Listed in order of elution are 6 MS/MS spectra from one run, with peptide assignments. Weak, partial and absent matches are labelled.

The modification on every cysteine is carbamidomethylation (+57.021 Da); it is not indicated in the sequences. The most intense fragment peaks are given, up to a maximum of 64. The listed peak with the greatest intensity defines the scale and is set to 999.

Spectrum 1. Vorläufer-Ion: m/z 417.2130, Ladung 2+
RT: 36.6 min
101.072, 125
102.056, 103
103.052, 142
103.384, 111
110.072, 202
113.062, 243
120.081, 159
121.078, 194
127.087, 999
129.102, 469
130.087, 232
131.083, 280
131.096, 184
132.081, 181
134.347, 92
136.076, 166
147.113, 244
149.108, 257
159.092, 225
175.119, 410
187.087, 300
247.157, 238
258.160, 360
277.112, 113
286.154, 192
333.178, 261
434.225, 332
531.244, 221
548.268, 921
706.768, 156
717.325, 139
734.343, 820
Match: VWNTGEK (prob. 95%)
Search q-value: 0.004 | Organism: Physcomitrium patens | Observed mass: 832.411 Da
Peak labels:
101.072, 125 none
102.056, 103 E immonium
103.052, 142 none
103.384, 111 none
110.072, 202 none
113.062, 243 none
120.081, 159 none
121.078, 194 none
127.087, 999 none
129.102, 469 y1-H2O
130.087, 232 y1-NH3
131.083, 280 none
131.096, 184 none
132.081, 181 none
134.347, 92 none
136.076, 166 none
147.113, 244 y1
149.108, 257 none
159.092, 225 W immonium
175.119, 410 none
187.087, 300 none
247.157, 238 none
258.160, 360 a2
277.112, 113 none
286.154, 192 b2
333.178, 261 y3
434.225, 332 y4
531.244, 221 y5-NH3
548.268, 921 y5
706.768, 156 none
717.325, 139 y6-NH3
734.343, 820 y6

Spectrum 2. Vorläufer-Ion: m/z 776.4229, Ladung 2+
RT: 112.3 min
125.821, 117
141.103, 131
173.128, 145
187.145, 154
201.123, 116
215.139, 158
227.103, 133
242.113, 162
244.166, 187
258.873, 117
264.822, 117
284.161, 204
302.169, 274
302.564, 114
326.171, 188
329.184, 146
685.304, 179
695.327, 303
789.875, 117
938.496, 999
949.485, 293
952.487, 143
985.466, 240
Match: SITLAQPPSENAVPK (prob. 90%)
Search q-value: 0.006 | Organism: Physcomitrium patens | Observed mass: 1550.831 Da
Peak labels:
125.821, 117 none
141.103, 131 none
173.128, 145 a2
187.145, 154 int(IT-CO)
201.123, 116 b2
215.139, 158 int(IT)
227.103, 133 none
242.113, 162 none
244.166, 187 y2
258.873, 117 none
264.822, 117 none
284.161, 204 b3-H2O
302.169, 274 b3
302.564, 114 none
326.171, 188 none
329.184, 146 none
685.304, 179 none
695.327, 303 none
789.875, 117 none
938.496, 999 y9
949.485, 293 none
952.487, 143 none
985.466, 240 none

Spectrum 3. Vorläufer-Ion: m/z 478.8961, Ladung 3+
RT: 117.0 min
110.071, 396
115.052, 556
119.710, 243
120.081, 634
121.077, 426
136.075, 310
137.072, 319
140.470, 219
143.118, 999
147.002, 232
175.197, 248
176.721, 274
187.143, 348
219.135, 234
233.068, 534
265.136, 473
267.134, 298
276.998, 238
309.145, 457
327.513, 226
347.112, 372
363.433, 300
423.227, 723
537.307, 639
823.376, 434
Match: no reliable match
Observed mass: 1433.666 Da

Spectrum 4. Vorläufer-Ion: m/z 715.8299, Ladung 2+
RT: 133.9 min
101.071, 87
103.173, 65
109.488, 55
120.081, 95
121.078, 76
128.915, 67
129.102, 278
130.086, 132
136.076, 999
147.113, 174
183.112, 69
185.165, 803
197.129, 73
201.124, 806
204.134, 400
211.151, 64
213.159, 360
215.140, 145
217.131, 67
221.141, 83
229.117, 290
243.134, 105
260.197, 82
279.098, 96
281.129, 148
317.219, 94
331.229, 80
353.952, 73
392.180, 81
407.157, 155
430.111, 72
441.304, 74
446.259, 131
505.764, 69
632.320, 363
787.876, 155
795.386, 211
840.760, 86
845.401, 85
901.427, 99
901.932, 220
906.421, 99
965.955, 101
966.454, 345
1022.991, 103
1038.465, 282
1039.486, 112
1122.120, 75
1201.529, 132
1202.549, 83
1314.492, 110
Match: no peptide assigned
Observed mass: 1429.645 Da

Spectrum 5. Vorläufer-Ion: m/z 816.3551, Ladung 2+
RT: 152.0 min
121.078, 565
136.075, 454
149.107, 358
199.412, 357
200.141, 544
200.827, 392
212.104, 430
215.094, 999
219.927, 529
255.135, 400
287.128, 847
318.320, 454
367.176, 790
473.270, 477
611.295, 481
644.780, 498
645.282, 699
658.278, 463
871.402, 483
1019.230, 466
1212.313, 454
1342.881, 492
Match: not identified
Observed mass: 1630.696 Da

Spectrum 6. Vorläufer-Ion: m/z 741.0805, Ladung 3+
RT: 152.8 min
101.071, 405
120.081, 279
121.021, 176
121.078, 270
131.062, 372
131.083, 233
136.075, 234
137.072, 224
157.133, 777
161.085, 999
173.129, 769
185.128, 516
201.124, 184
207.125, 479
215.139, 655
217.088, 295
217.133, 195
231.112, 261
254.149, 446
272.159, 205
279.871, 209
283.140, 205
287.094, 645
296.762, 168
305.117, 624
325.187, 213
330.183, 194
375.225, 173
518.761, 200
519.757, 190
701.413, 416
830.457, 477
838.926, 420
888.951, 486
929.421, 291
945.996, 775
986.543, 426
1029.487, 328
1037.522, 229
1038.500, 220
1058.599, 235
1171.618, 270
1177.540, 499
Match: ALSAPANLIAQNAGVEGAVVVEK (prob. 90%)
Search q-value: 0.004 | Organism: Physcomitrium patens | Observed mass: 2220.220 Da
Peak labels:
101.071, 405 Q immonium
120.081, 279 none
121.021, 176 none
121.078, 270 none
131.062, 372 none
131.083, 233 none
136.075, 234 none
137.072, 224 none
157.133, 777 a2
161.085, 999 none
173.129, 769 none
185.128, 516 b2
201.124, 184 none
207.125, 479 none
215.139, 655 none
217.088, 295 none
217.133, 195 none
231.112, 261 none
254.149, 446 b3-H2O
272.159, 205 b3
279.871, 209 none
283.140, 205 int(PAN)
287.094, 645 none
296.762, 168 none
305.117, 624 none
325.187, 213 b4-H2O
330.183, 194 none
375.225, 173 y3
518.761, 200 none
519.757, 190 none
701.413, 416 y7
830.457, 477 y8
838.926, 420 none
888.951, 486 none
929.421, 291 none
945.996, 775 none
986.543, 426 y10
1029.487, 328 none
1037.522, 229 none
1038.500, 220 none
1058.599, 235 none
1171.618, 270 y12
1177.540, 499 none

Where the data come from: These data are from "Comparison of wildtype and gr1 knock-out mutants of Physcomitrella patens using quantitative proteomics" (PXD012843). Sample origin: Physcomitrium patens. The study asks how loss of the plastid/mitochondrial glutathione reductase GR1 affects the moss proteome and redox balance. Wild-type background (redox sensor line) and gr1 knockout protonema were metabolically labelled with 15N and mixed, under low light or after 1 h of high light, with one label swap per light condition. Protease for the digest: trypsin. Run on Q Exactive, fragmented with HCD.